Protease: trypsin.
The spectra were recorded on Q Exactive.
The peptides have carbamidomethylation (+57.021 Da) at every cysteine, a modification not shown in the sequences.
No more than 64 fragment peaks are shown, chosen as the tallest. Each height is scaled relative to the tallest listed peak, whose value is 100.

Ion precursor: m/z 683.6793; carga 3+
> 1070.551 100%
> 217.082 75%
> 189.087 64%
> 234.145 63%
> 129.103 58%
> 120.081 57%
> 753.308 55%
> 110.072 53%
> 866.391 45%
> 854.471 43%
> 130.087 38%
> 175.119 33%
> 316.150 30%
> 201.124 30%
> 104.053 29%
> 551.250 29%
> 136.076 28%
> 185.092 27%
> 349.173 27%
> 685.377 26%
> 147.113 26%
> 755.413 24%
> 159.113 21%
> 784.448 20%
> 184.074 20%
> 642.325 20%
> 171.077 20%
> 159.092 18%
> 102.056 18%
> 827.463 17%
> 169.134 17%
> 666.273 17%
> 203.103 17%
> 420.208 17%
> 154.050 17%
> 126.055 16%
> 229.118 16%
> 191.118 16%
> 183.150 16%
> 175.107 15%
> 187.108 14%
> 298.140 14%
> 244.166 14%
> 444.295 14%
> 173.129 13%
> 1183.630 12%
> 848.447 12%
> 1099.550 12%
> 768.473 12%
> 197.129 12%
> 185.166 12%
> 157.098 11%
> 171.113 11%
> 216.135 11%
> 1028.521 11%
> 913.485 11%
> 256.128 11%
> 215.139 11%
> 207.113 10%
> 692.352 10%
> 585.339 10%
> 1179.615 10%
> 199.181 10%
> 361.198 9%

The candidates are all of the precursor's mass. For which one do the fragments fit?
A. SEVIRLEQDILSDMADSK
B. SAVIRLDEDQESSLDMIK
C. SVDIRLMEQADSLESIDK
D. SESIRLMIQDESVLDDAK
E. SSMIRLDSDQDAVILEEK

Option A. Number of matched b and y ions: 14 for A, 1 for B, 2 for C, 2 for D and 2 for E.

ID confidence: 0.99
Explained peaks: 147.113 -> y1 | 234.145 -> y2 | 349.173 -> y3 | 420.208 -> y4 | 551.250 -> y5 | 666.273 -> y6 | 753.308 -> y7 | 866.391 -> y8 | 217.082 -> b2 | 316.150 -> b3 | 585.339 -> b5 | 827.463 -> b7 | 1070.551 -> b9 | 1183.630 -> b10 | 129.103 -> y1-18 | 130.087 -> y1-17 | 216.135 -> y2-18 | 298.140 -> b3-18 | 189.087 -> a2 | 173.129 -> internal-LS-28 | 201.124 -> internal-LS | 229.118 -> internal-EV | 102.056 -> E immonium | 104.053 -> M immonium